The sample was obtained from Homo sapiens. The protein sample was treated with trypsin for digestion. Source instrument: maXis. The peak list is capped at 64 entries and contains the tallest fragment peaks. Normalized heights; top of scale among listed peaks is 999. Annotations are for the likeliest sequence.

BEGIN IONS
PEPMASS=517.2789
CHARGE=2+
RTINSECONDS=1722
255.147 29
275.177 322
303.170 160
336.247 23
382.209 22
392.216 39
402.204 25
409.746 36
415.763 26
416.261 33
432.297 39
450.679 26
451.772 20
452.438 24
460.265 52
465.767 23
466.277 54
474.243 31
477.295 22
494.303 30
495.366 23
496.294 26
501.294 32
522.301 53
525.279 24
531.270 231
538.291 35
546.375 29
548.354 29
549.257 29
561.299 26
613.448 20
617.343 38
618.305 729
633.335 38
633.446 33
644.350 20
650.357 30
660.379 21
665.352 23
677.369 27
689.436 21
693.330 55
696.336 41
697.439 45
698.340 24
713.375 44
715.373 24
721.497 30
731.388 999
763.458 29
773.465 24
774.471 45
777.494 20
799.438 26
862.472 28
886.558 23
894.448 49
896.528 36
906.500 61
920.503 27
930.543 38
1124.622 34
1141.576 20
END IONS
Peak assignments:
m/z 416.26: y3 +IQR
m/z 474.24: b4
m/z 531.27: b5 +G
m/z 618.31: b6 +S
m/z 731.39: b7 +I
m/z 713.38: b7-18
Best candidate: SVRMGSIQR (prob. 0.25)
Measured neutral mass: 1032.543 Da